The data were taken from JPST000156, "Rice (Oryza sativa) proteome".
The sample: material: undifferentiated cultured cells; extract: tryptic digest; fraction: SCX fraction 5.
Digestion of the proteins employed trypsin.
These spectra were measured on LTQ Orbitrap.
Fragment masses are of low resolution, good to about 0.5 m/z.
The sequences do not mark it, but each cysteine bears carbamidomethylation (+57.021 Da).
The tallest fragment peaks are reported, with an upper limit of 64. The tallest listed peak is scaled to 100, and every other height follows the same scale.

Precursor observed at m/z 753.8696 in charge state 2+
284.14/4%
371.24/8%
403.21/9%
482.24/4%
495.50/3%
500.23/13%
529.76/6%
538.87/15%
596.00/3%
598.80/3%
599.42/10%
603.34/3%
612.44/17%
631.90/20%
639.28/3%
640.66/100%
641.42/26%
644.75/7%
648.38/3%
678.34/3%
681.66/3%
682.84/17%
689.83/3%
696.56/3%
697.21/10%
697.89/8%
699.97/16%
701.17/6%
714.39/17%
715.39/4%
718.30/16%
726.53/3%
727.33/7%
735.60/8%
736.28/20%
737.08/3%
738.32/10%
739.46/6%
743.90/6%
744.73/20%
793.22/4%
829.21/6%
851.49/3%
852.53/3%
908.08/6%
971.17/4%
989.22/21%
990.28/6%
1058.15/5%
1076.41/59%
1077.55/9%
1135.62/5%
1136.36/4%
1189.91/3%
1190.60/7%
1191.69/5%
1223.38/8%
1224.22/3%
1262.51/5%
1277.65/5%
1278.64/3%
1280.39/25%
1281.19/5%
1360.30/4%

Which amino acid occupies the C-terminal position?
Lysine, written K.

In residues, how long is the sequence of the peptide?
The peptide is 13 residues long.

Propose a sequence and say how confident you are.
LLGFSCDDVESHK
Match confidence: very high, 99%

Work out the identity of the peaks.
y(11)^2+ 640.66; y(9) 1076.41; y(11) 1280.39; y(8) or b(9)-18 989.22; prec-18^2+ 744.73; y(11)-18^2+ 631.90; y(6) 714.39; y(10)^2+ 612.44; y(9)^2+ 538.87; y(4) or b(5)-18 500.23; y(5) 599.42; y(6)-17 or y(12)^2+ 697.21; y(9) isotope 1077.55; a(4) 403.21; y(3) 371.24; y(7) 829.21; y(11)-18 1262.51; y(4)-18 482.24; b(7) 793.22; y(6) isotope 715.39; b(10) 1136.36; b(6) 678.34

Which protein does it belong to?
1-Cys peroxiredoxin B (Os07g0638400, P0C5D1), residues 67 to 79.